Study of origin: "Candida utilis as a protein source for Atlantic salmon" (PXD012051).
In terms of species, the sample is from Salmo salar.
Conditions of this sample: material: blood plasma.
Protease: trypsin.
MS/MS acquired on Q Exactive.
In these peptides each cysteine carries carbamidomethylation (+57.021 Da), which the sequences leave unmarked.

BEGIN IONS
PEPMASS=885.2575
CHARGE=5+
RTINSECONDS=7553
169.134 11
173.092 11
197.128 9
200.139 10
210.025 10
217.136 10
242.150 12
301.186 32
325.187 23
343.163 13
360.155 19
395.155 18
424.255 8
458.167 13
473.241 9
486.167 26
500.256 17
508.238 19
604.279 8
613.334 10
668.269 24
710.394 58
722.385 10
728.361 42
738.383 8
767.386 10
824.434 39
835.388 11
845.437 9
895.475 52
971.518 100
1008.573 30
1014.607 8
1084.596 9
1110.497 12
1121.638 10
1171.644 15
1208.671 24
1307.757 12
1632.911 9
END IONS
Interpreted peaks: 500.26 is y4, 613.33 is y5 +I, 710.39 is y6 +P, 824.43 is y7 +N, 895.48 is y8 +A, 1121.64 is y10 +LL, 1208.67 is y11 +S, 722.39 is b6, 325.19 is internal-PVQ, 360.16 is internal-PFD, 424.26 is internal-VPVQ, 473.24 is internal-LPFD
Putative IDs:
1) YYKPGLPFDIM[Oxidation]IQVGFQDGSPAHNVPVQVSLLANPITSHR | 0.90
Error: -2.7 ppm; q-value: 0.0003; Protein: Venom factor isoform X1 (LOC106592053, A0ABM3DZ83); Location: 402-441; Species: Salmo salar; Order taken from the database: Y1-L6, P7-V29, T37-R40